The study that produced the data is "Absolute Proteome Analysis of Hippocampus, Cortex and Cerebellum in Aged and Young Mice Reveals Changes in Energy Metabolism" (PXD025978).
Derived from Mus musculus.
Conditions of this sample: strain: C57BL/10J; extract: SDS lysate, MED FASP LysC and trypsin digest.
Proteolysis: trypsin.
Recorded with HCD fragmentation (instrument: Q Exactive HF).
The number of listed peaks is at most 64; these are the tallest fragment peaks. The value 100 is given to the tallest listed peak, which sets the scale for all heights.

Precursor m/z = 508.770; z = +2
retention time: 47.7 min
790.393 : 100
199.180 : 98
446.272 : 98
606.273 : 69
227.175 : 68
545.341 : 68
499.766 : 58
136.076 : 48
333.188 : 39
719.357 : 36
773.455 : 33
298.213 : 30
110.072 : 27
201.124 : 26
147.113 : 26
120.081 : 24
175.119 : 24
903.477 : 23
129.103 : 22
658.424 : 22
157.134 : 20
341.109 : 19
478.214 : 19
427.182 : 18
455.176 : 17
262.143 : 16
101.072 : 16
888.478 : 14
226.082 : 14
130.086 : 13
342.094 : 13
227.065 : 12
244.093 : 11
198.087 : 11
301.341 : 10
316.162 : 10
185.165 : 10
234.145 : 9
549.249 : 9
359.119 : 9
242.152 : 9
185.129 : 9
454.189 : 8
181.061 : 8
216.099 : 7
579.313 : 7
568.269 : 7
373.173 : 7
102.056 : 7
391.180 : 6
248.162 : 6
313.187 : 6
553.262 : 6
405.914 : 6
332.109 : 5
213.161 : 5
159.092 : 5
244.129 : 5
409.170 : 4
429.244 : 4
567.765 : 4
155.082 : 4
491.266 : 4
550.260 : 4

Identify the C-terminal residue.
Arginine, symbol R.

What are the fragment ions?
175.12 y1 +R | 333.19 y3 +SA | 446.27 y4 +I | 545.34 y5 +V | 658.42 y6 +L | 773.46 y7 +D | 888.48 y8 +D | 244.09 b2 +QD | 359.12 b3 +D | 316.16 y3-17 | 429.24 y4-17 | 226.08 b2-18 | 227.07 b2-17 | 341.11 b3-18 | 342.09 b3-17 | 454.19 b4-18 | 455.18 b4-17 | 553.26 b5-18 | 101.07 a1 | 216.10 a2 | 499.77 prec-18(2+)

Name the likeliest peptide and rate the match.
QDDLVISAR (confidence 99%)